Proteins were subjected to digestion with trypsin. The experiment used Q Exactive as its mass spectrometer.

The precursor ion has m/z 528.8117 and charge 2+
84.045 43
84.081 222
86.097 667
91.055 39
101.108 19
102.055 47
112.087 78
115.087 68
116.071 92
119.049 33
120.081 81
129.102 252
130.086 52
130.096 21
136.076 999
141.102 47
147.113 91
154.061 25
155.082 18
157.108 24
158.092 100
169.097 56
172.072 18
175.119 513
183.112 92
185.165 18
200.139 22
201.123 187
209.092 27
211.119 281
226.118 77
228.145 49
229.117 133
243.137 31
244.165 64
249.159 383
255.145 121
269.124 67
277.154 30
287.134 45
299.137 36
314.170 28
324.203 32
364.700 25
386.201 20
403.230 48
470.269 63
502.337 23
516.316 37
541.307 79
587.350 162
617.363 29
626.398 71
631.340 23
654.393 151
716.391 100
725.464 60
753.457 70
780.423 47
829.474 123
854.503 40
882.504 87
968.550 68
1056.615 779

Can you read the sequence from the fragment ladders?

Given a precursor m/z of 528.8117 and a charge of 2+, the neutral mass equals 1055.609 Da.

y series (read from the C-terminus; start 19.018, water plus a proton):
y1 175.119: +156.101 = R
y3 403.230: +228.111 = maybe D + L/I, or E + V, or M + P; order not shown
y4 516.316: +113.086 = L/I
y5 587.350: +71.034 = A
y6 716.391: +129.041 = E
y7 829.474: +113.083 = L/I
The last y ion falls 227.14 short of MH+, which corresponds to maybe A + R, or L/I + N, or Q + V; order not shown

b series, reading in from the N-terminus, initial value a proton (1.007):
b2 228.145: +227.138 = maybe A + R, or L/I + N, or Q + V; order not shown
b4 470.269: +242.124 = maybe E + L/I, or K + N; order not shown
b5 541.307: +71.038 = A
b6 654.393: +113.086 = L/I
b7 753.457: +99.064 = V
b8 882.504: +129.047 = E
Difference between MH+ less water and the last b ion: 156.10 = R

Putting the steps together: [227.138]LEALVER. This is not a full sequence. Any L could be I.

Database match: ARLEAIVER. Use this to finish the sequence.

AR weighs 227.138, for the gap of 227.138.
Whole peptide: calculated 1055.609 Da, measured 1055.609.

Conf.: secure
Fragment assignments:
m/z 84.045: E-H2O immonium
m/z 86.097: L/I immonium
m/z 102.055: E immonium
m/z 112.087: R-NH3 immonium
m/z 157.108: y1-H2O+
m/z 158.092: y1-NH3+
m/z 175.119: y1+
m/z 211.119: b2-NH3+
m/z 228.145: b2+
m/z 287.134: y2-NH3+
m/z 314.170: LEA internal
m/z 324.203: b3-NH3+
m/z 386.201: y3-NH3+
m/z 403.230: y3+
m/z 470.269: b4+
m/z 516.316: y4+
m/z 541.307: b5+
m/z 587.350: y5+
m/z 626.398: a6+
m/z 654.393: b6+
m/z 716.391: y6+
m/z 725.464: a7+
m/z 753.457: b7+
m/z 829.474: y7+
m/z 854.503: a8+
m/z 882.504: b8+
m/z 968.550: y8-NH3+
m/z 1056.615: precursor+